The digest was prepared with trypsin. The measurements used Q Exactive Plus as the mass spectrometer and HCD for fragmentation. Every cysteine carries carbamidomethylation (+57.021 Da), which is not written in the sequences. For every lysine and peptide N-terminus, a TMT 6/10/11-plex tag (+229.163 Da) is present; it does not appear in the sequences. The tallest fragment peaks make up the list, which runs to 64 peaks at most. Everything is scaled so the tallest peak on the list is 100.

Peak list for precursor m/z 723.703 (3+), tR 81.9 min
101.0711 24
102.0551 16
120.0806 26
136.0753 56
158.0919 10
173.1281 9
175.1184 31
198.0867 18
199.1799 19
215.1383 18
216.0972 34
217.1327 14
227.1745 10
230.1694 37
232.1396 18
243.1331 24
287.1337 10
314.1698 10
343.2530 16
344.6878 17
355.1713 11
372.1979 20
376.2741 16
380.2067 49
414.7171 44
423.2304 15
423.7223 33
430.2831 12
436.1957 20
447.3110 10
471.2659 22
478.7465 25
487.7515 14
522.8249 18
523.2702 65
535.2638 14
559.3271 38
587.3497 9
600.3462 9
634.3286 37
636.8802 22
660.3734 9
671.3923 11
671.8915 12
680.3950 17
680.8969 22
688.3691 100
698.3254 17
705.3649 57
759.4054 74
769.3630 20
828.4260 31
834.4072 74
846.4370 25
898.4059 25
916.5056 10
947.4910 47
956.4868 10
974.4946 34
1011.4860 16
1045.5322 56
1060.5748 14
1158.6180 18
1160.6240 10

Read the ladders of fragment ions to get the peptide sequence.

A neutral mass of 2168.087 Da follows from the precursor at m/z 723.703 with charge 3+.

Stepping through the y ions from the C-terminus, beginning from water plus a proton (19.018):
y1 175.1184: +156.1006 = R
y3 436.1957: +261.0773 = possibly C(+57.02) + T, or M(+15.99) + N
y4 535.2638: +99.0681 = V
y5 698.3254: +163.0616 = Y
y6 769.3630: +71.0376 = A
y7 898.4059: +129.0429 = E
y8 1011.4860: +113.0801 = L/I
From the final y ion to the full peptide (MH+): 1157.61 = a stretch that the mass alone does not identify

The b-ion series, read from the N-terminus, with a start of 1.007 (one proton):
b1 343.2530: +342.2457 = L/I with the terminal +229.16
b2 430.2831: +87.0301 = S
b3 559.3271: +129.0440 = E
b4 688.3691: +129.0420 = E
b5 759.4054: +71.0363 = A
b6 846.4370: +87.0316 = S
b7 974.4946: +128.0576 = Q
b8 1045.5322: +71.0376 = A
b9 1158.6180: +113.0858 = L/I

Together the steps give LSEEASQALLEAYV<261.0773>R, with each open stretch written as its mass. Each L may be isoleucine.

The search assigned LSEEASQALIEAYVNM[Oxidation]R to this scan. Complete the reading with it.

- NM[Oxidation]: calculated 261.078, observed 261.0773
Its calculated mass is 2168.099 Da, and the precursor gives 2168.087.

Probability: 0.99
Matched peaks:
* 688.3691 = b4
* 759.4054 = b5
* 834.4072 = y7-CH4SO
* 705.3649 = y6-CH4SO
* 1045.5322 = b8
* 136.0753 = imm. Y
* 947.4910 = y8-CH4SO
* 559.3271 = b3
* 634.3286 = y5-CH4SO
* 230.1694 = whole tag
* 974.4946 = b7
* 828.4260 = b6-H2O
* 175.1184 = y1
* 846.4370 = b6
* 898.4059 = y7
* 101.0711 = imm. Q
* 471.2659 = y4-CH4SO
* 372.1979 = y3-CH4SO
* 769.3630 = y6
* 436.1957 = y3
* 1158.6180 = b9
* 698.3254 = y5
* 102.0551 = imm. E
* 343.2530 = b1
* 1011.4860 = y8
* 1060.5748 = y9-CH4SO
* 535.2638 = y4
* 430.2831 = b2
* 314.1698 = int IEA
* 158.0919 = y1-NH3
* 287.1337 = int ASQ
* 956.4868 = b7-H2O
* 660.3734 = a4